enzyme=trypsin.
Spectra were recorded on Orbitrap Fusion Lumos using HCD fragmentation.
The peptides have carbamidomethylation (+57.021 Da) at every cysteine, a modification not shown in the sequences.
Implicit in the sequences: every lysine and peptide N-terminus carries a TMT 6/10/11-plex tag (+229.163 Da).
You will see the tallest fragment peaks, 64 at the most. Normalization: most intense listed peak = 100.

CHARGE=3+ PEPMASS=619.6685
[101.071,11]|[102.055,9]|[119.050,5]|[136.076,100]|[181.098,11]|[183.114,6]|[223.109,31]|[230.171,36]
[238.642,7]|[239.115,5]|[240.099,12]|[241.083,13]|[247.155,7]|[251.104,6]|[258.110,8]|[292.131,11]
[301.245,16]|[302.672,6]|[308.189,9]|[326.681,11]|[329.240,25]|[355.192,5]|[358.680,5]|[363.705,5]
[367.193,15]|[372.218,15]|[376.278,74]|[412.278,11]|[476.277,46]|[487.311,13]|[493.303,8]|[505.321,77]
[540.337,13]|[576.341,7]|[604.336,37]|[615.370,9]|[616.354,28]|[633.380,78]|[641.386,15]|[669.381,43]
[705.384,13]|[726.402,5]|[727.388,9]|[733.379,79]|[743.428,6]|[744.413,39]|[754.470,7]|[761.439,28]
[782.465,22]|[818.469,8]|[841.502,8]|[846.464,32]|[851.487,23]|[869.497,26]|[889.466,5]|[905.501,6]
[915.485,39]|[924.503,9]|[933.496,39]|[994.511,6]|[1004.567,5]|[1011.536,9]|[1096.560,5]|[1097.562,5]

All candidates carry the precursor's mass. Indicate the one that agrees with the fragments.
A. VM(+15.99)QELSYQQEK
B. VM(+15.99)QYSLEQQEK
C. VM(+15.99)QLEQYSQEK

Best fit: A
Match counts for b and y ions: 13 for A, 8 for B and 8 for C.

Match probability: 99%
Explained peaks:
101.071 imm. Q
102.055 imm. E
136.076 imm. Y
223.109 int(SY-CO)
230.171 whole tag
240.099 int(QE-H2O)
251.104 int(SY)
258.110 int(QE)
292.131 int(YQ)
301.245 a1
308.189 y3-H2O++
329.240 b1
372.218 y4-H2O++
376.278 y1
412.278 b2-CH4SO
476.277 b2
487.311 y2-H2O
505.321 y2
540.337 b3-CH4SO
576.341 a3
604.336 b3
615.370 y3-H2O
616.354 y3-NH3
633.380 y3
669.381 b4-CH4SO
705.384 a4
733.379 b4
743.428 y4-H2O
744.413 y4-NH3
761.439 y4
782.465 b5-CH4SO
818.469 a5
846.464 b5
869.497 b6-CH4SO
905.501 a6
915.485 b6-H2O
924.503 y5
933.496 b6
994.511 y6-NH3
1011.536 y6
1096.560 b7
1097.562 b7 isotope